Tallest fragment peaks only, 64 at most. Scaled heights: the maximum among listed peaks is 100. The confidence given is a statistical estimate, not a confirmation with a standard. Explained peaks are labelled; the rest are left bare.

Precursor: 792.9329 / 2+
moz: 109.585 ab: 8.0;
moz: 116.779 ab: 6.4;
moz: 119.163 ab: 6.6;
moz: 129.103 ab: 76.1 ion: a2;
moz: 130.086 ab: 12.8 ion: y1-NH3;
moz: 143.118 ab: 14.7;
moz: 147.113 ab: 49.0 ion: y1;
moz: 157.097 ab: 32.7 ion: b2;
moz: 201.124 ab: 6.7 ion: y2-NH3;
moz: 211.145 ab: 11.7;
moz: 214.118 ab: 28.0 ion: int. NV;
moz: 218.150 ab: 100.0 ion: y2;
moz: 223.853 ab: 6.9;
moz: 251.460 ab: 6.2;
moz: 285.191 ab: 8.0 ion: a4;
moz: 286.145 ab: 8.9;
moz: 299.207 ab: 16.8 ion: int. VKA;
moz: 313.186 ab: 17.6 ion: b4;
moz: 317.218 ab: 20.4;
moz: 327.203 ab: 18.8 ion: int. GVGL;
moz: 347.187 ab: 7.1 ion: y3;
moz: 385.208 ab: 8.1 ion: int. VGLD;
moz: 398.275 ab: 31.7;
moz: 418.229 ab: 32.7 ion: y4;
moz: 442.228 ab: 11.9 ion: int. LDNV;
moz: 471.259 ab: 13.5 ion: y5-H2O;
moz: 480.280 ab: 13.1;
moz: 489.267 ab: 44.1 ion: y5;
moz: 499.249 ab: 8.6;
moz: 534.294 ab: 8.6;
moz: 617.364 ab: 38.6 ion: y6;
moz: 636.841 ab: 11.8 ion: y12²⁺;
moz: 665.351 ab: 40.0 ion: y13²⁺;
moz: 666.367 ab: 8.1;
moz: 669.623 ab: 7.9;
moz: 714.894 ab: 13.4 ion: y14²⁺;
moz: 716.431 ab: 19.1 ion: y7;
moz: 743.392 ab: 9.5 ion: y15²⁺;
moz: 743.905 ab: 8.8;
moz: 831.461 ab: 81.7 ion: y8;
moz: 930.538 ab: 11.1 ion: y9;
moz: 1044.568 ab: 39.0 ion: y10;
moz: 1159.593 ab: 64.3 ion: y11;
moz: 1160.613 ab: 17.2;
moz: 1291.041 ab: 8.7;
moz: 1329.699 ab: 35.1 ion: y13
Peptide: VGVGLDNVDVKAAEAK
Confidence in the match: 0.99
PTMs: none
Molecular formula: C68H117N19O24
Mass error: -0.4 ppm
Share of listed intensity explained: 81%
From protein: 2-hydroxyacid dehydrogenase (NVIE_016370, A0A060HH33)
Species: Nitrososphaera viennensis
Measured neutral mass: 1583.851 Da
Residues the ladder does not order: none

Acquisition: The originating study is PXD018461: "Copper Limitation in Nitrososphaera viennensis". The sample material stems from Nitrososphaera viennensis EN76. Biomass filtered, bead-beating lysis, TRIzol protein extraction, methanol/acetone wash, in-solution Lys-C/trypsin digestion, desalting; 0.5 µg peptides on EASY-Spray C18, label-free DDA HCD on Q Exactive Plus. Sample details: strain: EN76; material: cells; treatment: copper limitation (TETA chelator); time: 13 days; extract: TRIzol protein extract. Digestion protease: trypsin. Measured on Q Exactive Plus. Where isotope peaks gave a fragment's charge, it was converted to its singly charged m/z.